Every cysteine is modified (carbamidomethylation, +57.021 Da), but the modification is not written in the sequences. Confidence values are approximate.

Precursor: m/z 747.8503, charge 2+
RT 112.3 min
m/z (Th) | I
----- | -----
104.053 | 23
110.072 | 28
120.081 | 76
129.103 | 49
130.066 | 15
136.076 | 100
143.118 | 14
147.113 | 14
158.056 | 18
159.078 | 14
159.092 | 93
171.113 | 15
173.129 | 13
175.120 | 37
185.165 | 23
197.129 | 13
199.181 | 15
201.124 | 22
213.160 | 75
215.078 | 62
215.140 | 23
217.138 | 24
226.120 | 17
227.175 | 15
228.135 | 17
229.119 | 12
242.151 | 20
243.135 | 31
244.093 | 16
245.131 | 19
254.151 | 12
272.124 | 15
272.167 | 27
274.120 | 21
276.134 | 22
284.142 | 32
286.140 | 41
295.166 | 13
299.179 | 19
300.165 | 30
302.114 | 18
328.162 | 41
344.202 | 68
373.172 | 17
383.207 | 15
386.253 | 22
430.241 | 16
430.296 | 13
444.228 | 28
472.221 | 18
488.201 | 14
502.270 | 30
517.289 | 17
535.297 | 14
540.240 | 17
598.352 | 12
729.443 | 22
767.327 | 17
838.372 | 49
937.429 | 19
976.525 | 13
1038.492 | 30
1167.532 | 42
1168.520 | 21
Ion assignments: 175.120 -> y1; 767.327 -> y6; 838.372 -> y7; 1038.492 -> y9; 1167.532 -> y10; 158.056 -> b2; 215.078 -> b3; 328.162 -> b4; 540.240 -> b6-H2O; 300.165 -> a4; 228.135 -> internal GGI; 120.081 -> immonium F
Interpretation: (+43.01)-GGGIETVANEFSDR
Chance of being right: 0.85
Chemical formula: C61H95N19O25 | Calculated mass: 1493.6746 Da | Intensity explained: 25% | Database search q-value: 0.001 | Protein match: Uncharacterized protein (NEMVEDRAFT_v1g233881, A7RFJ9) | Residues: 20-33 | Taxon: Nematostella vectensis | Precursor neutral mass: 1493.686 Da | Stretches of unproven order: G1-G2, T6-V7, N9-D13

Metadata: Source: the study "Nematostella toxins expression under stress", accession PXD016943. Species sampled: Nematostella vectensis. The study asks how abiotic stress affects venom (toxin) production in the sea anemone Nematostella vectensis from populations along a latitudinal cline. For proteomics, female polyps from a Massachusetts and a North Carolina population were exposed to a combined stress (heat, salinity, UV) or kept at control conditions, and their proteomes were compared by label-free quantification, with control and stress samples run in pairs and technical triplicates. Experimental condition: material: whole polyps (3 females pooled); strain: North Carolina population; treatment: control (20 °C, normal conditions). Proteins were subjected to digestion with trypsin. Mass spectrometer Q Exactive, fragmentation HCD.